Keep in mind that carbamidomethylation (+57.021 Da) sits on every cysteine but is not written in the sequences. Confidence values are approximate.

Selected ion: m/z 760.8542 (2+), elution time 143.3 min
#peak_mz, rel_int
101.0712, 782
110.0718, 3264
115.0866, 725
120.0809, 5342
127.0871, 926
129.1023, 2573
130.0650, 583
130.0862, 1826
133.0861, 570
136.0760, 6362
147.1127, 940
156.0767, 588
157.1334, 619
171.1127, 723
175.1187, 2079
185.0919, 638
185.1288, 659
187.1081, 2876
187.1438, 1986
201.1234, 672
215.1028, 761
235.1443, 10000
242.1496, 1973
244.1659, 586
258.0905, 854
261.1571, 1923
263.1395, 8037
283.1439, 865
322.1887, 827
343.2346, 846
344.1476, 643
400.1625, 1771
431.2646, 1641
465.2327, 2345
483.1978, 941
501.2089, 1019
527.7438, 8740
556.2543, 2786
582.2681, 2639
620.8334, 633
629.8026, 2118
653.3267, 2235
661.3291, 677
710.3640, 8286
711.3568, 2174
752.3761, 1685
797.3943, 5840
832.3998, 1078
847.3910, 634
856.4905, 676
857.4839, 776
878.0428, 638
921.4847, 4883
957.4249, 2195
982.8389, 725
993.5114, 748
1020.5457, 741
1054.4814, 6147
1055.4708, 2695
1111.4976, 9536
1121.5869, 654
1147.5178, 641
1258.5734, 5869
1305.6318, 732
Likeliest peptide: VYFGPCSPYQFR (99%)
PTMs: only the fixed ones
Calculated monoisotopic mass: 1519.6918 Da
Bonds covered: 8 of 11
Order not shown by the fragments: V1-Y2, P8-Q10
Annotated peaks:
- a2, 235.14
- y9, 1111.50
- y8²⁺, 527.74
- y5, 710.36
- b2, 263.14
- imm(Y), 136.08
- y8, 1054.48
- y10, 1258.57
- y6, 797.39
- imm(F), 120.08
- y9²⁺, 556.25
- y7, 957.42
- y1, 175.12
- int PC, 258.09
- y2, 322.19
- imm(Q), 101.07
- int SP, 185.09

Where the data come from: Biological source: Homo sapiens. Sample conditions: method: Q Exactive, LC-MS/MS. The experiment used HCD for fragmentation.